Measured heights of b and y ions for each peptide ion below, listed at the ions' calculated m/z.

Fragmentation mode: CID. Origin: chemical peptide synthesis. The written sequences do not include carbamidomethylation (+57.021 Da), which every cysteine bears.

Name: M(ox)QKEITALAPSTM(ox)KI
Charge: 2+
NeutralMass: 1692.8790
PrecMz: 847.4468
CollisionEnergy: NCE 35
mz_array: [692.3647,1002.5289,763.4019,931.4918,1048.5707,1290.6974,876.4859,947.5230,646.3229,1161.6548,818.4077,709.8998,533.2388,747.3705,1418.7924,717.8520,276.1013,781.8995,508.2799,1287.6613,595.3120,407.2323,404.1962,1434.6967,1186.6136,1099.5817,260.1969,773.9291,581.3311,501.7681,644.3343,550.2944,474.2652,382.2046,409.7075,1546.8510,466.2495,438.7466,1562.7916]
intensity_array: [100,75,54,35,29,18,16,16,15,15,12,9,8,8,7,4,4,4,4,3,3,3,3,3,3,2,2,1,1,1,1,1,1,1,1,1,1,1,1]
ann: ["y6","b9","y7","b8","y10","y12","y8","y9","b5","y11","b7","y13++","b4","b6","y13","b13++","b2","b14++","y4","b12","y5","y3","b3","b13","b11","b10","y2","y14++","y11++","b9++","b12++","b10++","y9++","y7++","b7++","y14","b8++","y8++","b14"]

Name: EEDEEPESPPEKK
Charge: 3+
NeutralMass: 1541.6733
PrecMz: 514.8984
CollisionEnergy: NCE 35
mz_array: [456.2453,503.1620,642.8013,520.7666,343.1976,585.2878,374.1194,299.6816,598.3559,275.2078,685.3879,259.0925,407.7189,501.3031,632.2046,251.1552,814.4305,707.3226,858.2999,698.7912,404.2504,945.3320,911.4833,147.1128,1268.4801,1139.4375]
intensity_array: [100,60,41,21,14,13,8,7,6,4,3,2,2,2,1,1,1,1,1,1,1,1,1,1,1,1]
ann: ["y8++","b4","y11++","y9++","y6++","y10++","b3","y5++","y5","y2","y6","b2","y7++","y4","b5","y4++","y7","y12++","b7","b12++","y3","b8","y8","y1","b11","b10"]

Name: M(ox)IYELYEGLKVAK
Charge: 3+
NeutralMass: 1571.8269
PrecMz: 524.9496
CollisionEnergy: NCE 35
mz_array: [656.8610,575.3293,454.2660,510.8080,713.4030,713.8680,261.1267,666.3167,424.1901,615.4188,308.2130,744.4614,445.3133,907.5247,372.7343,553.2327,829.3801,317.2183,678.3494,558.3973,1020.6088,218.1499,958.4227,628.8152,1128.5282,279.7023,223.1603,1015.4441,1256.6232,159.1128,1149.6514]
intensity_array: [100,14,12,10,6,6,6,4,3,2,2,2,2,1,1,1,1,1,1,1,1,1,1,1,1,1,1,1,1,1,1]
ann: ["y11++","y10++","y8++","y9++","y12++","b12++","b2","b5","b3","y6","y6++","y7","y4","y8","y7++","b4","b6","y3","b11++","y5","y9","y2","b7","b10++","b9","y5++","y4++","b8","b10","y3++","y10"]

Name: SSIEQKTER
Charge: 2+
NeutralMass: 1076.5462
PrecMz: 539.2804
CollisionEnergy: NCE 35
mz_array: [452.2245,452.2484,661.3628,790.4053,405.2092,495.7644,533.3042,903.4418,903.4894,175.0713,175.1190,417.1980,395.7063,304.1616,774.3992,288.1554,331.1850,673.3515,545.2566,267.1557,990.5214,337.1794]
intensity_array: [100,100,87,77,59,45,35,29,29,23,23,15,14,13,7,6,6,5,3,1,1,1]
ann: ["b8++","y7++","y5","y6","y3","y8++","y4","b8","y7","b2","y1","b4","y6++","y2","b7","b3","y5++","b6","b5","y4++","y8","b6++"]

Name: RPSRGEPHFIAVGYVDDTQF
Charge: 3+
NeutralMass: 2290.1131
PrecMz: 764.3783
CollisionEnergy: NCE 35
mz_array: [674.3677,1063.5243,948.9712,833.9443,999.4951,891.4577,784.4100,589.3149,1064.5385,624.8334,625.2464,532.7728,459.2386,944.3996,1019.4869,342.1828,724.3148,683.3583,756.3619,887.3781,1114.5051,294.1448,395.1925,1043.4680,869.4096,554.3157,254.1611,917.4700,1227.5892,1068.0133,510.2195,1608.7693,780.4111,497.2943,1374.6576,1177.6226,249.1508,341.1932,1347.7280,1248.6597]
intensity_array: [100,94,89,77,72,63,60,59,49,45,45,24,18,16,12,12,12,11,10,8,8,8,6,6,4,4,4,3,3,3,3,3,2,2,2,2,1,1,1,1]
ann: ["b12++","b19++","b17++","b15++","b18++","b16++","b14++","b10++","b9","b11++","y5","b9++","b8++","y8","y18++","b6++","y6","b6","y13++","y7","y10","y2","y3","y9","y15++","b5","b2","b8","y11","y19++","y4","y14","b7","b4","y12","b10","b4++","b3","b12","b11"]

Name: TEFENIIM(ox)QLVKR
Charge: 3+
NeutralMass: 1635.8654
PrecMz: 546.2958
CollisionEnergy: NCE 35
mz_array: [703.8948,231.0975,630.3607,565.8394,452.2758,768.4161,508.8179,378.1660,395.7338,507.2086,621.2515,734.3356,402.2823,643.4250,790.4604,303.2139,515.3664,175.1190,903.5444,258.1868,322.2161,847.4196,1122.5135,994.4550,1334.6660,1016.6285,1235.5977,1130.6714]
intensity_array: [100,9,5,4,3,3,1,1,1,1,1,1,1,1,1,1,1,1,1,1,1,1,1,1,1,1,1,1]
ann: ["y11++","b2","y10++","y9++","y7++","y12++","y8++","b3","y6++","b4","b5","b6","y3","y5","y6","y2","y4","y1","y7","y4++","y5++","b7","b9","b8","b11","y8","b10","y9"]

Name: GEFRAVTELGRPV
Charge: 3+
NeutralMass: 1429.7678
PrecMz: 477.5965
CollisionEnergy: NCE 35
mz_array: [428.2616,502.2640,541.3456,386.2216,445.7220,660.3464,622.8591,890.4366,608.8253,381.2007,271.1765,330.6768,670.3882,771.4359,761.3940,215.1390,335.6978,530.7747,490.2408,371.2401,187.0713,549.3250,561.2780,687.3804,657.3517,334.1397,435.7558,186.1237,281.1426]
intensity_array: [100,46,26,20,20,15,12,12,11,9,8,8,8,8,6,5,3,3,3,3,2,1,1,1,1,1,1,1,1]
ann: ["y4","b9++","y5","y7++","b8++","b6","y11++","b8","b11++","b7++","y5++","b6++","y6","y7","b7","y2","y6++","b10++","b4","y3","b2","y10++","b5","y12++","b12++","b3","y8++","y3++","b5++"]

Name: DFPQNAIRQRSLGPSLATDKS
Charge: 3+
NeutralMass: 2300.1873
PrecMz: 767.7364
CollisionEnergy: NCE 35
mz_array: [1034.5321,977.0187,926.4948,680.3650,890.9763,1020.0532,758.4155,742.3918,834.4343,713.8811,1098.5796,613.8231,721.3727,875.4469,971.5269,657.3391,521.2566,673.2940,634.3406,850.4761,818.4254,450.2195,942.4792,907.4976,790.9182,1075.5630,234.1448,988.5309,349.1718,786.3781,602.2569,616.3357,814.9576,488.2140,1070.5377,538.2852,438.2271,263.1026,261.1319,360.1554,1226.6389,1093.5874,1359.7227,361.1900,1699.9449]
intensity_array: [100,50,36,17,16,14,11,7,6,6,3,3,3,2,2,2,2,2,2,2,2,2,1,1,1,1,1,1,1,1,1,1,1,1,1,1,1,1,1,1,1,1,1,1,1]
ann: ["b19++","b18++","b17++","y13++","b16++","y19++","y14++","b13++","b15++","b12++","b20++","b10++","y7","y9","y18++","b11++","y5","b6","y6","y16++","y8","y4","b8","y17++","b14++","y11","y2","y10","y3","b7","b5","y12++","y15++","b4","b9","y11++","y9++","b2","y5++","b3","b10","y20++","y13","y7++","y16"]